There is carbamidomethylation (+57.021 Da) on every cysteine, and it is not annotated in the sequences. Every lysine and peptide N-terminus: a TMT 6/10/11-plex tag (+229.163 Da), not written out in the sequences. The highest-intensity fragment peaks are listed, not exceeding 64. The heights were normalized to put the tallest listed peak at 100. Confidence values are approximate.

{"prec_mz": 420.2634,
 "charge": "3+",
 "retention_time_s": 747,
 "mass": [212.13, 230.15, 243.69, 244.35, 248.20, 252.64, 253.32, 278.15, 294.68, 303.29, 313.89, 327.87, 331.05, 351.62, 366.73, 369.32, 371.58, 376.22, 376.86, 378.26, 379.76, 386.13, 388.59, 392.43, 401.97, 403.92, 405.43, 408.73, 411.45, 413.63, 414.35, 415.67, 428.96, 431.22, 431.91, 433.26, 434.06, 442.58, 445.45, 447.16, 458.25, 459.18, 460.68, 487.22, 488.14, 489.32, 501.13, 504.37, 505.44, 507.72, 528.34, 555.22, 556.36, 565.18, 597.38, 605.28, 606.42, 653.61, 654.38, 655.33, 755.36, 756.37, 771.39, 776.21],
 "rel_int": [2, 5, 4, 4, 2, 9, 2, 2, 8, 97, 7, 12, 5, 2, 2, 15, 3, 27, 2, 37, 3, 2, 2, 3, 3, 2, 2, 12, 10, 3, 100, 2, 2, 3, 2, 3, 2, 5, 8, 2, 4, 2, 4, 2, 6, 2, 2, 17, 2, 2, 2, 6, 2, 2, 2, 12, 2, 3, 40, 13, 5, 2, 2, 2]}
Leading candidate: VEPVTQK, probability 0.95
Modified residues: only the fixed ones | Matched intensity: 73% | Protein match: Band 4.1-like protein 2 (EPB41L2, O43491) | Taxon: Homo sapiens | Precursor neutral mass: 1257.768 Da
Peak identities:
414.35 precursor-H2O(3+)
303.29 y(3)(2+)
654.38 b(4)
378.26 b(5)(2+)
376.22 y(1)
504.37 y(2)
369.32 b(5)-H2O(2+)
655.33 b(4) M+1
327.87 b(4)(2+)
605.28 y(3)
252.64 y(2)(2+)
555.22 b(3)
755.36 b(5)
458.25 b(2)
505.44 y(2) M+1
606.42 y(3) M+1
756.37 b(5) M+1
556.36 b(3) M+1
459.18 b(2) M+1

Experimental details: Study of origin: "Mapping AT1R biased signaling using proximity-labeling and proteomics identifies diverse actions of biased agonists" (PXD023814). The origin of the sample is Homo sapiens. Recorded for this sample: material: cells (streptavidin-enriched proximity-labeled proteins); genotype: doxycycline-inducible AT1R-APEX overexpression; extract: biotin-streptavidin enrichment; method: TMT multiplexed labeling, Orbitrap. Proteolytic enzyme: trypsin. Fragmentation | CID. Fragments were measured at unit resolution, so match them within 0.5 m/z.